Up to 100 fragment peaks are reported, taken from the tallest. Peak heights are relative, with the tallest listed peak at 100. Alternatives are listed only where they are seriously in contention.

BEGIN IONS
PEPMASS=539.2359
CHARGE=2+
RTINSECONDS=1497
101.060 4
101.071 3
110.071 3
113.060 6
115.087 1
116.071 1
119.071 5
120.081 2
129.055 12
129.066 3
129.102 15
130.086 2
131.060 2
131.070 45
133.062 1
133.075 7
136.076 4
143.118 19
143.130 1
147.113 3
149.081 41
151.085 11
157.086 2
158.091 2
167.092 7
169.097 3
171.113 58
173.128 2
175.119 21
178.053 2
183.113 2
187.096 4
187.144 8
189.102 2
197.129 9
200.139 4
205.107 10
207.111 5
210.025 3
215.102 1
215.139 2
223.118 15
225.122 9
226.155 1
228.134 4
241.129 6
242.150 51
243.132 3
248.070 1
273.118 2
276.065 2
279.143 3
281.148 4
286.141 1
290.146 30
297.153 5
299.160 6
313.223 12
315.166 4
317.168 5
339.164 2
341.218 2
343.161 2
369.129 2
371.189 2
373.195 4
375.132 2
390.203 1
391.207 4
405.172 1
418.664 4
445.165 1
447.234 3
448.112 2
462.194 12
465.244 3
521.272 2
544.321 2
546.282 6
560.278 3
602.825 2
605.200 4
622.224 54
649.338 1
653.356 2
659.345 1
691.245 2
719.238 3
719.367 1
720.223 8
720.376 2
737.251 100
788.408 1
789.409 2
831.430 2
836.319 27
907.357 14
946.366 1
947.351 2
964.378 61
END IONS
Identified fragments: y1 +R 175.119; y2 +D 290.146; y3 +D 405.172; y4 +G 462.194; y5 +C[+57.0215] 622.224; y6 +N[+0.9840] 737.251; y6++ 369.129; y7 +V 836.319; y7++ 418.664; y8 +A 907.357; y9 +G 964.378; b2 +IG 171.113; b3 +A 242.150; b4 +V 341.218; y1-NH3 158.091; y2-NH3 273.118; y4-NH3 445.165; y5-NH3 605.200; y6-H2O 719.238; y6-NH3 720.223; y9-H2O 946.366; y9-NH3 947.351; a2 143.118; a4 313.223; internal GA-CO 101.071; internal GA 129.066; internal VN[+0.9840] 215.102; internal GAV 228.134; internal N[+0.9840]C[+57.0215]-CO 248.070; internal N[+0.9840]C[+57.0215] 276.065; internal AVN[+0.9840] 286.141; internal GAVN[+0.9840] 343.161; internal VN[+0.9840]C[+57.0215] 375.132; internal N[+0.9840]C[+57.0215]GD 448.112
Potential peptides:
  IGAVN[+0.9840]C[+57.0215]GDDR (confident)
PTMs: deamidation on N5 and carbamidomethylation on C6
Theoretical neutral mass: 1076.4557 Da
Precursor error: +1.5 ppm
Cleavages seen: 9 of 9
Measured neutral mass: 1076.457 Da
Residues whose order the peaks leave open: none

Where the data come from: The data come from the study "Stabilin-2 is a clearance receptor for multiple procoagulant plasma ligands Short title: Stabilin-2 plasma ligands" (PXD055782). The analysed material came from Homo sapiens. Experimental condition: material: cultured cells incubated with human plasma; treatment: human plasma and biotin (TurboID proximity labeling); extract: streptavidin pull-down of biotinylated proteins. Cleaved with trypsin. The measurements used Q Exactive as the mass spectrometer and HCD for fragmentation.